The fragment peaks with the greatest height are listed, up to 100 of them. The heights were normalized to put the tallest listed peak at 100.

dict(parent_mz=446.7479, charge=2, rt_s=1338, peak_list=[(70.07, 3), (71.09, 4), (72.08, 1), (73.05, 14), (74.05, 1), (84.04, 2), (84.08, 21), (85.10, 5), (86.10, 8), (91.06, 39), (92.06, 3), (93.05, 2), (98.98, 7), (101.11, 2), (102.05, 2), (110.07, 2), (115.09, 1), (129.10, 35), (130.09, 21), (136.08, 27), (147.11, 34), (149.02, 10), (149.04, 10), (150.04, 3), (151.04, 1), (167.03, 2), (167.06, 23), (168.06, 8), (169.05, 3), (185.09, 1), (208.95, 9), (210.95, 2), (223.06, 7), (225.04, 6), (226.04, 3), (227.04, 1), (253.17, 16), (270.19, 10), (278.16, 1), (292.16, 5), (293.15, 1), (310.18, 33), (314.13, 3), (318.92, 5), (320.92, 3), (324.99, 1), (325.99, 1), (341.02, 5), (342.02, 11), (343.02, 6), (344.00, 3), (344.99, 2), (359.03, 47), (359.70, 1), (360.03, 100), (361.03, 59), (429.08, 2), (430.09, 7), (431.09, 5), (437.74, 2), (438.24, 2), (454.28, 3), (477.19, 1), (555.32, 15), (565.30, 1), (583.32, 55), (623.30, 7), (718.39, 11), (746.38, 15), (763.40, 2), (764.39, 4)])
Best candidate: LRPSEYK, probable, 85%; else none of these, outside chance, 15%
PTMs: none
Chemical formula: C40H65N11O12
Monoisotopic mass: 891.4814 Da
Share of listed intensity explained: 43%
Cleavages seen: 4 of 6
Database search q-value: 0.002
Cleavage: one end was not made by the enzyme
Interpreted peaks: 147.11 [y1], 310.18 [y2], 623.30 [y5], 270.19 [b2], 454.28 [b4], 583.32 [b5], 292.16 [b5++], 746.38 [b6], 129.10 [y1-H2O], 130.09 [y1-NH3], 293.15 [y2-NH3], 253.17 [b2-NH3], 565.30 [b5-H2O], 555.32 [a5], 718.39 [a6], 437.74 [parent-H2O++], 438.24 [parent-NH3++], 314.13 [int(PSE)], 477.19 [int(PSEY)], 70.07 [imm(P)], 84.04 [imm(E-H2O)], 84.08 [imm(K-NH3)], 86.10 [imm(L/I)], 101.11 [imm(K)], 102.05 [imm(E)], 136.08 [imm(Y)]

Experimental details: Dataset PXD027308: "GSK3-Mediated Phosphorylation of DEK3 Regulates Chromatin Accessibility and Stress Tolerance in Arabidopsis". Organism of origin: Arabidopsis thaliana. Sample conditions: material: seedling nuclei; time: 10 days old; genotype: DEK3 T313A-GFP (phospho-null); treatment: GFP immunoprecipitation; extract: anti-GFP pull-down of cross-linked nuclear extract. The sample was digested using trypsin. Mass spectrometer: Q Exactive. Fragmentation method: HCD.